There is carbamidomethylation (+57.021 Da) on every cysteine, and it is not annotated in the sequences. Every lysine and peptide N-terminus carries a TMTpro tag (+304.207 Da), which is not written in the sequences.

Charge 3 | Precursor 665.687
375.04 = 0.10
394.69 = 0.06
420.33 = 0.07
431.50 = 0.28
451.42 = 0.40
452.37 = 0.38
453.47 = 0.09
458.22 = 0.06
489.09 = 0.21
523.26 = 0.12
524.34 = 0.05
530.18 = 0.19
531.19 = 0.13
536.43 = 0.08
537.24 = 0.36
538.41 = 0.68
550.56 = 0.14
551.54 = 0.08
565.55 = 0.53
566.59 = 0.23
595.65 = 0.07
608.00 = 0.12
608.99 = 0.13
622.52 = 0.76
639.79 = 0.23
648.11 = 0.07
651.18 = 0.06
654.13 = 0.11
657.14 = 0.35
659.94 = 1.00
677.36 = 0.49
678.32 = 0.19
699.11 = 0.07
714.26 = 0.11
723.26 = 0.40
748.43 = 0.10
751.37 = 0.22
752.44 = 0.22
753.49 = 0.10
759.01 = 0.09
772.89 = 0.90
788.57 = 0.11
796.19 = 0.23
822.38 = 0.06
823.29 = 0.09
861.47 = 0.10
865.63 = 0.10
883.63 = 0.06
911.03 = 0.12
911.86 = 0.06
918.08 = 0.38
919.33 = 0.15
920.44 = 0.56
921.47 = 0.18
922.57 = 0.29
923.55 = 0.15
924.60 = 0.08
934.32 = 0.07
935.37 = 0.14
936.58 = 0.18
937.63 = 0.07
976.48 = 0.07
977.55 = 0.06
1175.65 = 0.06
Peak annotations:
- a2, 451.42
- y4, 523.26
- y4 13C, 524.34
- b8 2+, 538.41
- y6, 677.36
- y6 13C, 678.32
- b5, 748.43
- y14 2+, 759.01
- b13 2+, 772.89
- b6, 861.47
- b15 2+, 911.03
- y8, 920.44
- y8 13C, 921.47
- b7, 976.48
First choice: SSVVALDVDQPGANYR
Reliability: 99%
Modified residues: only the fixed ones | Molecular formula: C80[13C]7H140N22[15N]2O29 | Monoisotopic mass: 1994.0394 Da | Bond coverage: 9 of 15 | Protein: Zinc finger protein 217 (ZNF217, O75362) | Species: Homo sapiens | Neutral mass: 1994.039 Da | Residues the ladder does not order: S1-S2, V3-A5, D9-Q10, P11-G12, N14-Y15

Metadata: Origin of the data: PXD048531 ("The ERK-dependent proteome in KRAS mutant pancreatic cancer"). The sample analysed here came from Homo sapiens. Sample details: material: cultured cells; health: pancreatic ductal adenocarcinoma (KRAS mutant); extract: total peptides (global proteome); multiplexed conditions: SCH772984 1 uM vs vehicle (DMSO), 1 h and 24 h; fraction: 15. Peptides were produced with trypsin as the protease. The spectra come from Orbitrap Fusion Lumos, and fragmentation was by CID. Low-resolution MS/MS; allow 0.5 m/z on fragment masses.